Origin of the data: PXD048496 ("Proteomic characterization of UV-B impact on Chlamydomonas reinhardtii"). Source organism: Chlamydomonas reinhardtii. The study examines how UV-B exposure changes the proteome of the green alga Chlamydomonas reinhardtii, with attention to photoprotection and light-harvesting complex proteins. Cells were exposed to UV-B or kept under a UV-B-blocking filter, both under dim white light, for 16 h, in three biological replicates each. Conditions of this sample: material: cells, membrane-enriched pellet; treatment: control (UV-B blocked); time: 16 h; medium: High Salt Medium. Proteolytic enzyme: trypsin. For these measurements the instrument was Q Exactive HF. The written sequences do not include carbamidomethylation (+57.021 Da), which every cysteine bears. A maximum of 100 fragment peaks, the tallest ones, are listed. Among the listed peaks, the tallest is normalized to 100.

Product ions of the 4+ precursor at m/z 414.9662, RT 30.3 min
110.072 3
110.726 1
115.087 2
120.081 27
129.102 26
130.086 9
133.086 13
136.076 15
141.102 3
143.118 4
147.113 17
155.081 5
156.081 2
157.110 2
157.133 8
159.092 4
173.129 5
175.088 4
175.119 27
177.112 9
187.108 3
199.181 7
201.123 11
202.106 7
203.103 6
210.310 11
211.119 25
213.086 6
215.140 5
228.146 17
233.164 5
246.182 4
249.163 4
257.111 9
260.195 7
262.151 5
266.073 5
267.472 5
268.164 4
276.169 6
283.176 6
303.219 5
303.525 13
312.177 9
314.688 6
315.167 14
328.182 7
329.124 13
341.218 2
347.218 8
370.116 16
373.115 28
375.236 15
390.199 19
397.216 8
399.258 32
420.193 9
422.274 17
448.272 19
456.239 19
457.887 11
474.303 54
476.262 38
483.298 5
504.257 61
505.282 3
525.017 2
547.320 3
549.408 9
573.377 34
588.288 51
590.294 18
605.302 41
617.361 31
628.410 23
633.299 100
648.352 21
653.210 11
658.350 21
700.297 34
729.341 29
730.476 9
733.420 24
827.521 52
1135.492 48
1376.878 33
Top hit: ARFEELNM(ox)DLFKK
How sure: almost certain
Modifications: oxidation on M8 | Theoretical neutral mass: 1655.8341 Da | Matched intensity: 31% | Cleavages seen: 6 of 12 | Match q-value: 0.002
Marked peaks: y1 at 147.11; y3 at 422.27; y7 2+ at 456.24; b2 at 228.15; b4 at 504.26; b5 at 633.30; y1-H2O at 129.10; y1-NH3 at 130.09; y6-CH4SO at 733.42; b2-NH3 at 211.12; a3 at 347.22; a4 at 476.26; a5 at 605.30; imm. F at 120.08